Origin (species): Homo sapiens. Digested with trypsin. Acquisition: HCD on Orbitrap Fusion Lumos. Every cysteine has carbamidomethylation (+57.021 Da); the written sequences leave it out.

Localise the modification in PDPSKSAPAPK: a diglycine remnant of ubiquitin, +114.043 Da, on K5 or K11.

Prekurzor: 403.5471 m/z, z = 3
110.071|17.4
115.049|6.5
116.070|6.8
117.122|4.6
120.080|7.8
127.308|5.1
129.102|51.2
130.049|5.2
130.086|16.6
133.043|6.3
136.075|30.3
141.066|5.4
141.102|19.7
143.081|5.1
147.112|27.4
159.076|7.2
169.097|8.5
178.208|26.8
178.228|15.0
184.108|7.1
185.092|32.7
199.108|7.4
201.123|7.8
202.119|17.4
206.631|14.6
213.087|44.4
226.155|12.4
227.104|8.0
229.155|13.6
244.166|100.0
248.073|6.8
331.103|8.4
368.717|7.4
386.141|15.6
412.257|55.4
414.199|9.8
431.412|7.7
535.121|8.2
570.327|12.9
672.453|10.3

Result: site K5, PDPSK[+114.0429]SAPAPK. When tested against y1 at 147.112, y2 at 244.166 and y4 at 412.257, the placement at K5 holds and the placement at K11 does not.

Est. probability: 0.99
Labelled peaks: 147.11 y1 | 244.17 y2 | 412.26 y4 | 206.63 y4(2+) | 570.33 y6 | 213.09 b2 | 129.10 y1-18 | 130.09 y1-17 | 226.16 y2-18 | 185.09 a2 | 141.07 int SA-18 | 141.10 int AP-28 | 159.08 int SA | 169.10 int AP